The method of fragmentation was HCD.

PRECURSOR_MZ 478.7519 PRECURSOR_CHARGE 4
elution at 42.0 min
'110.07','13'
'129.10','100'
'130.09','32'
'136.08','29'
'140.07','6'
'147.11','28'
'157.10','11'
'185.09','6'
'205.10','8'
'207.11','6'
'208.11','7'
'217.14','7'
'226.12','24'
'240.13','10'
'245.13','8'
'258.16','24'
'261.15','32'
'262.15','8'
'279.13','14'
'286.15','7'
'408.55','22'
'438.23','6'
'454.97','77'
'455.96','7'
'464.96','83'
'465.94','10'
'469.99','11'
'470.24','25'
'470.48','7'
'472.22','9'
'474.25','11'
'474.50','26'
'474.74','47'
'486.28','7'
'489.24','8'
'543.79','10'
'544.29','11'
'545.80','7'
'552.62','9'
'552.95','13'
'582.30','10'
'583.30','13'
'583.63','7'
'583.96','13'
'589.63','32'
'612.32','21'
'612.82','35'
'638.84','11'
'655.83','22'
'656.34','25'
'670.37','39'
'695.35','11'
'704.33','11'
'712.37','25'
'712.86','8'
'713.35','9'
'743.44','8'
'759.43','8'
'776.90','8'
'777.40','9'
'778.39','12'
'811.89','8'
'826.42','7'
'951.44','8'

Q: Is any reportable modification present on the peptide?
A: No, none.

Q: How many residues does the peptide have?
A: The peptide is 15 residues long.

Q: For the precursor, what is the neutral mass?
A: By the relation M = (m/z − 1.00728) × 4, M is 1910.978 Da.

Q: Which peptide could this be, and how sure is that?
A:
1. KQTMLSHYRPFYVNK (confidence 99%)

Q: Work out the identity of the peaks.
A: imm(H) 110.07, y(1)-H2O 129.10, y(1)-NH3 130.09, imm(Y) 136.08, y(1) 147.11, b(2)-NH3 240.13, b(4)^2 245.13, y(2) 261.15, y(4)^2 262.15, y(9)^3 408.55, b(4)-NH3 472.22, precursor-H2O^4 474.25, precursor-NH3^4 474.50, precursor-NH3^4 iso1 474.74, b(4) 489.24, y(8)^2 543.79, y(8)^2 iso1 544.29, y(13)^3 552.62, y(13)^3 iso1 552.95, y(9)^2 612.32, b(10)-H2O^2 612.82, y(10)^2 655.83, y(10)^2 iso1 656.34, b(11)^2 695.35, y(11)^2 712.37, b(12)^2 776.90, b(12)^2 iso1 777.40, b(7) 826.42

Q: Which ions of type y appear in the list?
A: y1, y2, y4, y8, y9, y10, y11 and y13.

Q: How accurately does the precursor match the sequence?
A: The mass error is -2.1 ppm, as the calculated m/z is 478.7529.

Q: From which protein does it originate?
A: Tripartite motif-containing protein 29 (TRIM29, Q14134), residues 564 to 578.

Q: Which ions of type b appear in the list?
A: b4, b7, b11 and b12.